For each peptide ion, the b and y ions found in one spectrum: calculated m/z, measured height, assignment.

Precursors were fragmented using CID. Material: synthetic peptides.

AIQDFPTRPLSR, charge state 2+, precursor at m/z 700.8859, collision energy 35
375.235 33 y3
413.748 3 y7^2+
428.214 4 b4
465.246 3 b8^2+
472.288 14 y4
487.283 4 y8^2+
513.772 13 b9^2+
544.796 4 y9^2+
570.314 27 b10^2+
575.282 4 b5
608.825 7 y10^2+
613.830 10 b11^2+
628.389 16 y5
665.367 16 y11^2+
672.335 67 b6
729.437 3 y6
773.383 7 b7
826.489 7 y7
929.484 34 b8
973.558 3 y8
1026.537 100 b9
1139.621 9 b10
1226.653 1 b11

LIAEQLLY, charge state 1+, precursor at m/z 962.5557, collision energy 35
427.255 3 b4
536.308 5 y4
555.314 31 b5
665.350 2 y5
668.398 86 b6
736.388 13 y6
781.482 100 b7

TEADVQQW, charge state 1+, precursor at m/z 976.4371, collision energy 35
333.156 10 y2
417.162 10 b4
461.214 28 y3
516.230 28 b5
560.283 5 y4
644.289 58 b6
675.310 6 y5
746.347 29 y6
772.347 100 b7

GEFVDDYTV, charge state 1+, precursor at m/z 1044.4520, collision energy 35
334.140 3 b3
433.208 4 b4
497.224 3 y4
548.235 9 b5
612.251 9 y5
663.262 13 b6
711.320 10 y6
826.325 100 b7
858.388 9 y7
927.373 89 b8

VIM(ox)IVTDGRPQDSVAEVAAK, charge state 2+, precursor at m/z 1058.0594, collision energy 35
360.195 18 b3
388.255 18 y4
473.279 9 b4
572.348 9 b5
588.335 9 y6
664.352 18 y13^2+
774.436 100 y8
799.914 9 b15^2+
864.435 18 b16^2+
913.969 9 b17^2+
951.983 9 y18^2+
985.007 18 b19^2+
1001.545 36 b9
1017.521 36 y10
1114.574 36 y11
1327.696 82 y13
1341.683 82 b12
1527.784 9 b14
1543.771 9 y15
1727.863 18 b16
1826.932 18 b17

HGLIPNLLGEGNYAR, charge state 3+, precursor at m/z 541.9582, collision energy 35
175.119 1 y1
246.156 4 y2
316.679 2 b6^2+
355.167 2 y6^2+
373.221 60 b7^2+
383.678 8 y7^2+
409.219 4 y3
421.256 16 b4
429.763 98 b8^2+
440.220 16 y8^2+
458.274 33 b9^2+
496.762 3 y9^2+
523.262 39 y4
551.306 1 b11^2+
580.284 40 y5
602.309 4 y11^2+
608.328 3 b12^2+
632.352 20 b6
689.859 16 b13^2+
709.326 16 y6
725.378 11 b14^2+
745.436 59 b7
766.348 100 y7
858.520 13 b8
879.432 8 y8
915.541 4 b9

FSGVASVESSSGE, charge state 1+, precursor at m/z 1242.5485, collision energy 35
379.146 7 y4
391.198 6 b4
462.235 13 b5
466.178 18 y5
549.267 23 b6
595.221 54 y6
648.335 59 b7
694.289 46 y7
777.378 80 b8
781.321 99 y8
852.358 90 y9
864.410 56 b9
951.442 66 b10
1008.448 83 y11
1038.474 96 b11
1095.495 100 b12

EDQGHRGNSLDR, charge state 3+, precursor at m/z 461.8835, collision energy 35
175.119 17 y1
409.217 50 y7^2+
477.747 33 y8^2+
506.258 100 y9^2+
570.287 67 y10^2+
605.266 33 b11^2+

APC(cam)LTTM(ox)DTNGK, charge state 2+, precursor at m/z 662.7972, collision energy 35
318.177 5 y3
329.128 18 b3
341.147 3 y6^2+
391.671 59 y7^2+
419.225 18 y4
442.212 19 b4
498.737 12 y9^2+
534.252 18 y5
543.260 17 b5
578.752 27 y10^2+
627.279 79 y11^2+
644.307 100 b6
681.287 21 y6
782.335 42 y7
791.343 12 b7
883.383 58 y8
906.370 19 b8
996.467 27 y9
1007.417 5 b9
1121.460 10 b10
1156.497 17 y10
1178.482 24 b11

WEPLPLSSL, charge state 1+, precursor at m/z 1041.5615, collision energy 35
316.129 1 b2
516.303 74 y5
526.266 2 b4
629.387 2 y6
726.440 100 y7
736.403 10 b6
823.435 10 b7
855.482 1 y8
910.467 17 b8

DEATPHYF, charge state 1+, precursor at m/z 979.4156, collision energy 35
329.150 4 y2
466.208 15 y3
563.261 97 y4
651.273 29 b6
664.309 8 y5
735.346 10 y6
814.337 100 b7
864.389 23 y7

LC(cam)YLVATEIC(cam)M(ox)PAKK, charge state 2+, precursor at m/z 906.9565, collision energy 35
274.122 5 b2
275.208 2 y2
346.245 12 y3
437.185 41 b3
443.298 23 y4
496.749 2 y8^2+
550.269 19 b4
582.791 4 y10^2+
590.333 12 y5
632.325 6 y11^2+
649.338 19 b5
688.867 7 y12^2+
720.375 17 b6
750.364 33 y6
770.399 36 y13^2+
821.423 10 b7
833.904 11 b14^2+
850.414 9 y14^2+
863.448 80 y7
950.465 14 b8
992.490 28 y8
1063.549 9 b9
1093.538 63 y9
1164.575 100 y10
1223.580 7 b10
1263.644 42 y11
1370.615 13 b11
1376.728 11 y12
1467.668 1 b12
1538.705 7 b13
1539.791 12 y13
1666.800 3 b14

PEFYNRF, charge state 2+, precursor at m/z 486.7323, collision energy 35
166.086 6 y1
227.103 38 b2
322.187 2 y2
374.171 15 b3
404.193 16 b6^2+
436.230 9 y3
438.206 4 y6^2+
537.234 2 b4
599.294 30 y4
746.362 100 y5
807.378 3 b6
875.405 16 y6

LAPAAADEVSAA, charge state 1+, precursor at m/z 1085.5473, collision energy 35
424.255 1 b5
495.293 3 b6
610.320 3 b7
733.336 3 y8
739.362 17 b8
838.430 78 b9
901.426 40 y10
925.463 34 b10
996.500 100 b11